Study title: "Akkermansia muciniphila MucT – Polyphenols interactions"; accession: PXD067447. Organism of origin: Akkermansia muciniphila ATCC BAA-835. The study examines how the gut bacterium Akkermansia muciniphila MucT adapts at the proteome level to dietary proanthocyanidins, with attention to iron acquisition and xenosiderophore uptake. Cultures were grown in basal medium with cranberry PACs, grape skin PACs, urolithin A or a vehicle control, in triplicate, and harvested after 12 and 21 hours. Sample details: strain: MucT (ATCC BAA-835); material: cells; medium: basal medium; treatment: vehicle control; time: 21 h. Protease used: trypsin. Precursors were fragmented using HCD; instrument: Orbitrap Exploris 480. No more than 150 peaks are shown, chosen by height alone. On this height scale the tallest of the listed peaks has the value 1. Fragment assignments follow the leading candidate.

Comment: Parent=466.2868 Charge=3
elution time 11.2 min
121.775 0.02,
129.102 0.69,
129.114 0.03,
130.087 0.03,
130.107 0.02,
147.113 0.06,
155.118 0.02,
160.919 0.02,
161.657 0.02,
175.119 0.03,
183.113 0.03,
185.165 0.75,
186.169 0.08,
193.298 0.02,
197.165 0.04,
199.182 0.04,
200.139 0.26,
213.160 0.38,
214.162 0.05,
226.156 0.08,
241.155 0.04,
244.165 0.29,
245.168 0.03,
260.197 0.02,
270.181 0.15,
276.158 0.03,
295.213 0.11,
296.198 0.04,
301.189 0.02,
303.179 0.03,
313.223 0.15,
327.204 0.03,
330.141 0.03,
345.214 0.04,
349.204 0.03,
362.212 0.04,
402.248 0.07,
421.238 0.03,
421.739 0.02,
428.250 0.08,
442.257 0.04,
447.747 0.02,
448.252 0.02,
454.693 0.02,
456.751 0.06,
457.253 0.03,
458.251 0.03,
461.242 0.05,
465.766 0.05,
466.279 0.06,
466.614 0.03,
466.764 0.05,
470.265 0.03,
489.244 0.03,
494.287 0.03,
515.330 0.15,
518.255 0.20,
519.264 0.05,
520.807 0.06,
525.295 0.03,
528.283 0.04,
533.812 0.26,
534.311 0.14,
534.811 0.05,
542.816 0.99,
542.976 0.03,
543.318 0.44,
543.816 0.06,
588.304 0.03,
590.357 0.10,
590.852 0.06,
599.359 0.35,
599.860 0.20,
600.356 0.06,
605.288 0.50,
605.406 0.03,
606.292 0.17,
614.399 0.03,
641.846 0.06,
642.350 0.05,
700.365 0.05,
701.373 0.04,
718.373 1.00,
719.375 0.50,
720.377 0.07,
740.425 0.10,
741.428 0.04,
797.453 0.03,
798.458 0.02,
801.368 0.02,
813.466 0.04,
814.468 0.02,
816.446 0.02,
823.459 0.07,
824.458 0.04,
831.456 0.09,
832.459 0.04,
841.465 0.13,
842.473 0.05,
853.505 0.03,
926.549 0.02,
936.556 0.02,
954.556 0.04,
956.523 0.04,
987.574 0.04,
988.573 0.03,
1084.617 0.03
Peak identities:
m/z 129.102: y1-H2O
m/z 129.114: imm(R)
m/z 130.087: y1-NH3
m/z 130.107: y1-H2O iso1
m/z 147.113: y1
m/z 183.113: b2-NH3
m/z 200.139: b2
m/z 226.156: y2-H2O
m/z 244.165: y2
m/z 245.168: y2 iso1
m/z 295.213: b3-H2O
m/z 296.198: b3-NH3
m/z 313.223: b3
m/z 327.204: y3-H2O
m/z 345.214: y3
m/z 362.212: y10³⁺
m/z 458.251: internal PGFR
m/z 494.287: y9²⁺
m/z 533.812: y10-H2O²⁺
m/z 534.311: y10-H2O²⁺ iso1
m/z 534.811: y10-H2O²⁺ iso2
m/z 542.816: y10²⁺
m/z 543.318: y10²⁺ iso1
m/z 543.816: y10²⁺ iso2
m/z 590.357: y11-H2O²⁺
m/z 599.359: y11²⁺
m/z 599.860: y11²⁺ iso1
m/z 987.574: y9
m/z 988.573: y9 iso1
m/z 1084.617: y10
Best hit: AKLPGFRPGKTPK 99%
Modifications: none
Calculated monoisotopic mass: 1395.8351 Da
Precursor error: +2.5 ppm
Bond coverage: 6 of 12
Source protein: Trigger factor (tig, B2UQZ3)
Position in protein: 39-51
Taxon: Akkermansia muciniphila
Measured neutral mass: 1395.839 Da
Order not shown by the fragments: A1-K2, G5-K10
Likely co-fragmented peptide: VILSGGQEK (2+, m/z 465.77): b2 213.160, y5 518.255, y6 605.288, y7 718.373, y8 831.456